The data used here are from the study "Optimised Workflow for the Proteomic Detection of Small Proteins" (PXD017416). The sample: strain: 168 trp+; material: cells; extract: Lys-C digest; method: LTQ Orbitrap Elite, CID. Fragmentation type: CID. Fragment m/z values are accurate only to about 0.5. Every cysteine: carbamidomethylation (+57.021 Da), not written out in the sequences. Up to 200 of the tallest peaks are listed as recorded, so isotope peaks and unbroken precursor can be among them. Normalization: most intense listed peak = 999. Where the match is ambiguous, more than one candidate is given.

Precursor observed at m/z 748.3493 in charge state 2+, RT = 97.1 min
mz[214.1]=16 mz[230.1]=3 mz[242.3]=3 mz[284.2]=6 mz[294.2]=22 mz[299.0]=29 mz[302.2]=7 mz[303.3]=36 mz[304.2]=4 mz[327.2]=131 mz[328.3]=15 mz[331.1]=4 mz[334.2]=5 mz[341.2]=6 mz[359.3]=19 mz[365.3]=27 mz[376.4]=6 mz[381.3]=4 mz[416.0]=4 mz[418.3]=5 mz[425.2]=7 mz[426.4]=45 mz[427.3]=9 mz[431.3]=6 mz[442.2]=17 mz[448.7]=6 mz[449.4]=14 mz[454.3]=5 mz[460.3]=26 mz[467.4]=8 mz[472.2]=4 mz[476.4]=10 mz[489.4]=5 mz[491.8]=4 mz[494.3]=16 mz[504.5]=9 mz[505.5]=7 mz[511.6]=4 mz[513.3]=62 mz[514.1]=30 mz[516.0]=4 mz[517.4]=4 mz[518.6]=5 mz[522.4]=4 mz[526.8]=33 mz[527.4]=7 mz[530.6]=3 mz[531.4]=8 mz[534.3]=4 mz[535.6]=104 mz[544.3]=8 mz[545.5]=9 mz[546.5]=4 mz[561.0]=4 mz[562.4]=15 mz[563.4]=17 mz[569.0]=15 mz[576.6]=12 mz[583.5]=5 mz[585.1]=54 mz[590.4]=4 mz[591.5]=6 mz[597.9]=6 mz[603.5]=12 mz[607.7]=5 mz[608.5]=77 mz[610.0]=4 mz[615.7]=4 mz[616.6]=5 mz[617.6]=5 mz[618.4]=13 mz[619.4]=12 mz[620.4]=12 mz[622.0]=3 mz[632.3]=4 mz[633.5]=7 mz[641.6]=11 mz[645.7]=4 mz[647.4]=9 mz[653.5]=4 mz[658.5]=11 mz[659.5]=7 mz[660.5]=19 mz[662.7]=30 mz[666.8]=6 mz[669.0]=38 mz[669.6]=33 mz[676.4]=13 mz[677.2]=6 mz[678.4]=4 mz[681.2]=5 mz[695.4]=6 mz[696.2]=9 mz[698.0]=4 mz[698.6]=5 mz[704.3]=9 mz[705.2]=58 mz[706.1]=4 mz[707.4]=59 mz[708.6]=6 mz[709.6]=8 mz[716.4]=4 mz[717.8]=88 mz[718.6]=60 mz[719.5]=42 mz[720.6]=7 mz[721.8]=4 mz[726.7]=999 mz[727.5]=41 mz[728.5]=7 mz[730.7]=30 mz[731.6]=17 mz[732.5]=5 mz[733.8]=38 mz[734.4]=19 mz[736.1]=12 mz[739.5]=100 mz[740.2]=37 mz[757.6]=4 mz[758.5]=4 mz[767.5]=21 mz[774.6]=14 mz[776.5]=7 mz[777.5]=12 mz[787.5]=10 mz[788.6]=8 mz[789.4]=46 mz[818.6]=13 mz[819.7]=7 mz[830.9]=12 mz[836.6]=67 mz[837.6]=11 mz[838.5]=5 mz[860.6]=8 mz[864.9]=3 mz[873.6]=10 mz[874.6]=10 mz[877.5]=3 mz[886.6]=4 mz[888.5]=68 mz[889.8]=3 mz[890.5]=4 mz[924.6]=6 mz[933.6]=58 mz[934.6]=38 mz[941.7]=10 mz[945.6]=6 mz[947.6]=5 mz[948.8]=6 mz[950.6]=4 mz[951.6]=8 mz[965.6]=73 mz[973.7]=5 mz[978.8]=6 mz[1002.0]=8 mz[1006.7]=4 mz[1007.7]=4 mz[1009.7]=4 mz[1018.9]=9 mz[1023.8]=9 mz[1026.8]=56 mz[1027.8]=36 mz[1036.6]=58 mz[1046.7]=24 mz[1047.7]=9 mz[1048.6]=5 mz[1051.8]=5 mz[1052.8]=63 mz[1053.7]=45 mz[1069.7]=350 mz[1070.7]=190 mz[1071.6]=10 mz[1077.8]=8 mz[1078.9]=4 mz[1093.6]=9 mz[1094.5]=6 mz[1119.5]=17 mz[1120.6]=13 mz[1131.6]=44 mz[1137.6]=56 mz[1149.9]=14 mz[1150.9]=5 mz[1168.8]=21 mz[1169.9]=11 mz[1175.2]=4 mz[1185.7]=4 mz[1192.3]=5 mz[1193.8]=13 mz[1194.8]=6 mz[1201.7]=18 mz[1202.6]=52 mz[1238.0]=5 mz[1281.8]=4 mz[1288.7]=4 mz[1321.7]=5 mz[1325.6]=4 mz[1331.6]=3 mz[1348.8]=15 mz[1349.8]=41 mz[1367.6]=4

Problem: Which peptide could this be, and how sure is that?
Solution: (carb)-TDVTAEEVNEAFK
Probability: 0.90

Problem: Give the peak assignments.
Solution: 294.2 y2+, 365.3 y3+, 460.3 b4+, 513.3 b5-H2O+, 608.5 y5+, 707.4 y6+, 708.6 y6+ M+1, 739.5 prec-H2O++, 789.4 b7+, 836.6 y7+, 837.6 y7+ M+1, 888.5 b8+, 965.6 y8+, 1036.6 y9+, 1131.6 b10+, 1137.6 y10+, 1202.6 b11+, 1349.8 b12+

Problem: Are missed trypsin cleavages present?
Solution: None were missed.

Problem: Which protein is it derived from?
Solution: Glyceraldehyde-3-phosphate dehydrogenase 2 (gapB, O34425), residues 250 to 262.